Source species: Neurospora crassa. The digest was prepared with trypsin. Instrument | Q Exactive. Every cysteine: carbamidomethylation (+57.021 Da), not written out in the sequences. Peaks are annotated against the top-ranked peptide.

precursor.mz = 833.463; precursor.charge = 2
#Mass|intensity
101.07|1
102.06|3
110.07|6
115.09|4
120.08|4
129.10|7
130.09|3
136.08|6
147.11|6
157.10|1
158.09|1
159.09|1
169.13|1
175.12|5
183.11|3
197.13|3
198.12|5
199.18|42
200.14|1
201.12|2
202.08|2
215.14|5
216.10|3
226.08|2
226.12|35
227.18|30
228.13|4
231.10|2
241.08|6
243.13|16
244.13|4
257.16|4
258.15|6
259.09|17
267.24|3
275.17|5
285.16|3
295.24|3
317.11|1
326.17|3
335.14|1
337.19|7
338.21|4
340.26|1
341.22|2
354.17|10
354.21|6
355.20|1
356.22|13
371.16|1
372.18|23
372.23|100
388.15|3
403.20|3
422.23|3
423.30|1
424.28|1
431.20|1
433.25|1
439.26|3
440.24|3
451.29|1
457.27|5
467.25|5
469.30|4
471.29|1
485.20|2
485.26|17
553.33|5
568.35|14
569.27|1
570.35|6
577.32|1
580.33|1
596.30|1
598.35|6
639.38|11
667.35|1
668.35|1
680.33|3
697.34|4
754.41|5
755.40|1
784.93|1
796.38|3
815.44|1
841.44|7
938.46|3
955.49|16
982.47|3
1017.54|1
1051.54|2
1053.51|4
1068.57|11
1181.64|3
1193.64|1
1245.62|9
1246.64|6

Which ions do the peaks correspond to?
101.07: Q immonium; 102.06: E immonium; 129.10: y1-H2O; 130.09: y1-NH3; 147.11: y1; 169.13: internal PV-CO; 197.13: internal PV; 198.12: internal PQ-CO; 199.18: a2; 200.14: internal LN-CO; 202.08: internal NS; 215.14: internal LE-CO; 226.12: internal PQ; 227.18: b2; 228.13: internal LN; 231.10: internal EE-CO; 241.08: internal EE-H2O; 243.13: internal LE; 257.16: y2-H2O; 258.15: y2-NH3; 259.09: internal EE; 275.17: y2; 317.11: internal NSD; 338.21: b3-H2O; 341.22: internal LLN; 354.17: internal LEE-H2O; 354.21: y3-H2O; 355.20: y3-NH3; 356.22: b3; 371.16: internal SDAP; 372.18: internal LEE; 372.23: y3; 388.15: internal NSDA; 457.27: a4; 467.25: b4-H2O; 471.29: y4; 485.26: b4; 568.35: y5; 570.35: a5; 580.33: b5-H2O; 598.35: b5; 639.38: y6; 754.41: y7; 841.44: y8; 938.46: y9-NH3; 955.49: y9; 1051.54: y10-NH3; 1068.57: y10

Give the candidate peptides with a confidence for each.
LLEELLNSDAPVPQK
Assignment confidence: 99%

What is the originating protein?
Transaldolase (NCU02136, Q7SE40), residues 249 to 263.

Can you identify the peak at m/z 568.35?
m/z 568.35 is assigned as y5, that is, the last 5 residues (PVPQK), charge 1+.

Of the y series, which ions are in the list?
y1, y2, y3, y4, y5, y6, y7, y8, y9 and y10.

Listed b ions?
b2, b3, b4 and b5.